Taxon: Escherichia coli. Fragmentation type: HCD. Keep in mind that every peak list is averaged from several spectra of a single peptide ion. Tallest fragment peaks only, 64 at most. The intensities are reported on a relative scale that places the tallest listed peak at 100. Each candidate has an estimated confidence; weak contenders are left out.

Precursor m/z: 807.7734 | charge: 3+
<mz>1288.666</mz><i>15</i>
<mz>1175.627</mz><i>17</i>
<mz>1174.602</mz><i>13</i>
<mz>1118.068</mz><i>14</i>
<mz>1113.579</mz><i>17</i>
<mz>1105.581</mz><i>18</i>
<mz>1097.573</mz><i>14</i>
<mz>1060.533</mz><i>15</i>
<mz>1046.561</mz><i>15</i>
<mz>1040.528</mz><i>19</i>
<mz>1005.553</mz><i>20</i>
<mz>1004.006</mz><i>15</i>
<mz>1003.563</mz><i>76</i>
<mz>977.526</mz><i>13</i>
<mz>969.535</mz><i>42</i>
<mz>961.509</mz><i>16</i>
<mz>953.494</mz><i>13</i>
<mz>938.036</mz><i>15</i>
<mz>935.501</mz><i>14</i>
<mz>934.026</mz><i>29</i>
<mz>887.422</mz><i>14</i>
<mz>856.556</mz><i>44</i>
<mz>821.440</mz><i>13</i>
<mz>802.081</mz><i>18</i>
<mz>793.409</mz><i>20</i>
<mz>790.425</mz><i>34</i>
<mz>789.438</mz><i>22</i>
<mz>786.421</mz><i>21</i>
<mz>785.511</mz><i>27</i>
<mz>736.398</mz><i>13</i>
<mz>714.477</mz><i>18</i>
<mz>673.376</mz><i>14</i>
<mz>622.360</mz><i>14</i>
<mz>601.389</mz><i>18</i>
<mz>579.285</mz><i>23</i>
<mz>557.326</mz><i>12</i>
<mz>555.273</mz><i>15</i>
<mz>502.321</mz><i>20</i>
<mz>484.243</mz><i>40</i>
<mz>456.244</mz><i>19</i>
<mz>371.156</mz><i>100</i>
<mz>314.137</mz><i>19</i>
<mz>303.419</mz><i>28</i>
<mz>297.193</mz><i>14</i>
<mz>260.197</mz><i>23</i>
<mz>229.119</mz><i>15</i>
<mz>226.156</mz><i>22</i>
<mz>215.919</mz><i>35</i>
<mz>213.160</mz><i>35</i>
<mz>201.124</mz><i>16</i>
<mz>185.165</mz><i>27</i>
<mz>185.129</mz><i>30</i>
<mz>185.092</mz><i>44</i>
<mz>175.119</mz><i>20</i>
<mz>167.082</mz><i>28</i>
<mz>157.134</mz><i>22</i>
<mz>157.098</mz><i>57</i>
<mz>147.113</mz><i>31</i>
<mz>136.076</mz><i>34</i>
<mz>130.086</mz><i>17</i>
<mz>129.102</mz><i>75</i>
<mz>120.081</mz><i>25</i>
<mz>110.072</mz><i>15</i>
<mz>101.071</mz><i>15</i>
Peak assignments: 147.113 -> y1 +K, 260.197 -> y2 +L, 502.321 -> y4 +EL, 601.389 -> y5 +V, 714.477 -> y6 +L, 785.511 -> y7 +A, 856.556 -> y8 +A, 1003.563 -> y9 +M[Oxidation], 821.440 -> y15(2+), 934.026 -> y17(2+) +PK, 969.535 -> y18(2+) +A, 185.092 -> b2 +[Acetyl]-AA, 314.137 -> b3 +E, 371.156 -> b4 +G, 484.243 -> b5 +I, 555.273 -> b6 +A, 1105.581 -> b11, 129.102 -> y1-H2O, 130.086 -> y1-NH3, 557.326 -> y10-H2O(2+), 789.438 -> y15-CH4SO(2+), 167.082 -> b2-H2O, 157.098 -> a2, 456.244 -> a5, 802.081 -> p-NH3(3+), 157.134 -> int IA-CO, 185.129 -> int IA, 185.165 -> int LV-CO, 201.124 -> int LD-CO, 213.160 -> int LV, 226.156 -> int PK, 229.119 -> int LD, 297.193 -> int APK, 622.360 -> int PKPLDA, 101.071 -> immonium Q
Best hit: [Acetyl]-AAEGIAPKPLDANQM[Oxidation]AALVELLK
Certainty: almost certain
Alternative assignments: none in contention
Modified residues: acetylation on the N-terminus and oxidation on M15; Molecular formula: C107H181N27O34S; Calculated mass: 2420.2985 Da; Backbone bonds with an ion: 15 of 22; Residues whose order the peaks leave open: A1-A2, P7-K8, P9-D11, A12-Q14, E20-L21